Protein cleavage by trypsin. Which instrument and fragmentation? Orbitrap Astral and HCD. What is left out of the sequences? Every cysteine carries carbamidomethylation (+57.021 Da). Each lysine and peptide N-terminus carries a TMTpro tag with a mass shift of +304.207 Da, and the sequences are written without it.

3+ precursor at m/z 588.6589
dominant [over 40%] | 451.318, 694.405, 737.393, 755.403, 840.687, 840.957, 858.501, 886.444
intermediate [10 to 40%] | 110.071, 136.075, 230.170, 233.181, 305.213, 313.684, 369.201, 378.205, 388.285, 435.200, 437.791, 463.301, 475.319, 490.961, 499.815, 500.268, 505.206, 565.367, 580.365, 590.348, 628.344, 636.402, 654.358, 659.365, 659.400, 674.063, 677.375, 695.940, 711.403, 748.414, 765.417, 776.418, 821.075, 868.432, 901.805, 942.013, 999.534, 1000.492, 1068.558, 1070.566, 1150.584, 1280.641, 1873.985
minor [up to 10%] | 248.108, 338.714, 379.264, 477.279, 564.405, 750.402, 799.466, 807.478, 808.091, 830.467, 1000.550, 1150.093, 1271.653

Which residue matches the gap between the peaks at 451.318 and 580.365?
The interval measures 129.047 and matches glutamate (E), residue mass 129.043.

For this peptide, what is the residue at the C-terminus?
The residue is lysine (K).

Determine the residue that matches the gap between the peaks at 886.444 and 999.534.
The two peaks differ by 113.090; this matches leucine or isoleucine (L/I), residue mass 113.084.

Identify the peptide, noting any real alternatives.
1. WYTMLANEK [99%]

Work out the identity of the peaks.
y1 (451.32), y2 (580.37), y3 (694.41), b2 (654.36), b3 (755.40), b4 (886.44), b5 (999.53), b6 (1070.57), y3-NH3 (677.38), y4-NH3 (748.41), y8-H2O²⁺ (628.34), b3-H2O (737.39), b4-H2O (868.43), a1 (463.30), imm(Y) (136.08), tag ion (305.21)

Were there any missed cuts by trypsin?
Zero.

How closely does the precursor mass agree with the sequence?
The m/z calculates to 588.6597, so the error is -1.4 ppm.

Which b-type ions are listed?
b2, b3, b4, b5 and b6.

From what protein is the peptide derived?
SPRY domain-containing protein 4 (SPRYD4, Q8WW59), residues 131 to 139.